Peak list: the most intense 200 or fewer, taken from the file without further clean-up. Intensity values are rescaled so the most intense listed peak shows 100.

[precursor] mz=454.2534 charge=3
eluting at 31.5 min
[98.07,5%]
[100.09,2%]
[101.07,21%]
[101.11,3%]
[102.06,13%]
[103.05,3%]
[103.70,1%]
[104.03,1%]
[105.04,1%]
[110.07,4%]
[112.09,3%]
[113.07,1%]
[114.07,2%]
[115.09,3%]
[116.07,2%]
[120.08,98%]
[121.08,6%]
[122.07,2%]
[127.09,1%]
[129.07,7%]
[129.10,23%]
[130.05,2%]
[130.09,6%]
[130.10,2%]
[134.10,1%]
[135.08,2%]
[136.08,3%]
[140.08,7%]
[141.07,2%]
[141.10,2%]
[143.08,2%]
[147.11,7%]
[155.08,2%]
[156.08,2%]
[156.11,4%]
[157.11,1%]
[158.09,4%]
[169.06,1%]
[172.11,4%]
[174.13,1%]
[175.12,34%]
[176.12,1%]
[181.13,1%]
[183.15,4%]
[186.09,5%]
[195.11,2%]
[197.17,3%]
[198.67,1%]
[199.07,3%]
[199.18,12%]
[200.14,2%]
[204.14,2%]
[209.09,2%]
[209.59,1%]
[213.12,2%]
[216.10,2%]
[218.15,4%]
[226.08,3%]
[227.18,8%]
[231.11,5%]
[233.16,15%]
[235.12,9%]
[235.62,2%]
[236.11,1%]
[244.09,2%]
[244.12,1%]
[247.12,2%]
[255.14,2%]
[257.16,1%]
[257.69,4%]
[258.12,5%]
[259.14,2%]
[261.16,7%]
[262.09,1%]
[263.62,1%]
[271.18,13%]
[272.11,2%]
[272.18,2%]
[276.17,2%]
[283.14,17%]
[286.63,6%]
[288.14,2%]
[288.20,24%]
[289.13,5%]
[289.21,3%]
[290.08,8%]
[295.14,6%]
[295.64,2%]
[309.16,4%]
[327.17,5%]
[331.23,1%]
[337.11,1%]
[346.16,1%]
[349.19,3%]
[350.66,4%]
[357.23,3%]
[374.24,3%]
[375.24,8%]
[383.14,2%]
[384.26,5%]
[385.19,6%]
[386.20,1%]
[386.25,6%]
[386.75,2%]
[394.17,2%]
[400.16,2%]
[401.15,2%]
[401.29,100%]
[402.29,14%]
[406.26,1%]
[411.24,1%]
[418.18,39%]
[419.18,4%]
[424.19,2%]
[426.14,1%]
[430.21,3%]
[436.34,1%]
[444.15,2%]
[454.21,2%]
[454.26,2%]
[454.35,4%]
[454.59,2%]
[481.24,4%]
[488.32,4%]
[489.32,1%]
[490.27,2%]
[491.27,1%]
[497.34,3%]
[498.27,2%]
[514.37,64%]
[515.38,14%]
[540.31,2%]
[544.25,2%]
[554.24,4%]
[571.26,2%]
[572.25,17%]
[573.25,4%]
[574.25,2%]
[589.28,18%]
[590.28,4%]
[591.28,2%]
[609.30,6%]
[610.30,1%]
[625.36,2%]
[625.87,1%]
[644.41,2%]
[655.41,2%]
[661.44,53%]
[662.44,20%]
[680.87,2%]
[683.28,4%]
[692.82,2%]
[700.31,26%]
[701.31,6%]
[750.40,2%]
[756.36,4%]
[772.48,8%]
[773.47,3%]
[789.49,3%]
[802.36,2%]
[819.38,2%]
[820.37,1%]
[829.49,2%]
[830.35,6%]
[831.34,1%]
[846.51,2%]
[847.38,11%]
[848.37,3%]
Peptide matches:
1. KC[Carbamidomethyl]EPGQFIIIR [99%]
PTMs: carbamidomethylation on C2
Molecular formula: C61H101N17O16S
Calculated monoisotopic mass: 1359.7333 Da
Intensity explained: 71%
Backbone bonds with an ion: 9 of 10
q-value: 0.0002
Protein: Oxidoreductase NAD-binding domain protein (ANACAC_02626, B0MGB6)
Species: Anaerostipes caccae
Precursor neutral mass: 1359.738 Da
Order not shown by the fragments: K1-C2
Peak labels: 101.07 imm. Q, 101.11 a1, 102.06 imm. E, 112.09 imm. R-NH3, 120.08 imm. F, 121.08 imm. F 13C, 127.09 int(PG-CO), 155.08 int(PG), 157.11 y1-H2O, 158.09 y1-NH3, 175.12 y1, 176.12 y1 13C, 186.09 int(GQ), 199.18 int(II-CO), 227.18 int(II), 233.16 int(FI-CO), 257.69 y4 2+, 258.12 b4 2+, 261.16 int(FI), 262.09 int(C[Carbamidomethyl]E-CO), 271.18 y2-NH3, 272.11 b2-NH3, 272.18 y2-NH3 13C, 283.14 int(PGQ), 286.63 b5 2+, 288.20 y2, 289.13 b2, 289.21 y2 13C, 290.08 int(C[Carbamidomethyl]E), 331.23 y5 2+, 350.66 b6 2+, 374.24 int(FII), 384.26 y3-NH3, 400.16 b3-H2O, 401.15 b3-NH3, 401.29 y3, 402.29 y3 13C, 418.18 b3, 419.18 b3 13C, 424.19 b7 2+, 430.21 int(PGQF), 444.15 int(C[Carbamidomethyl]EPG), 497.34 y4-NH3, 514.37 y4, 515.38 y4 13C, 544.25 a5, 554.24 b5-H2O, 572.25 b5, 573.25 b5 13C, 574.25 b5 13C2, 644.41 y5-NH3, 661.44 y5, 662.44 y5 13C, 680.87 precursor 2+, 683.28 b6-NH3, 700.31 b6, 701.31 b6 13C, 772.48 y6-NH3, 829.49 y7-NH3, 830.35 b7-NH3, 847.38 b7, 848.37 b7 13C

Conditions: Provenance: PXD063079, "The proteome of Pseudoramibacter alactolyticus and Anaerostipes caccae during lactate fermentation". Species listed for the study: Anaerostipes caccae and Pseudoramibacter alactolyticus. Recorded for this sample: material: cells; time: mid-exponential phase. Digest: trypsin. MS instrument: Q Exactive | fragmentation: HCD.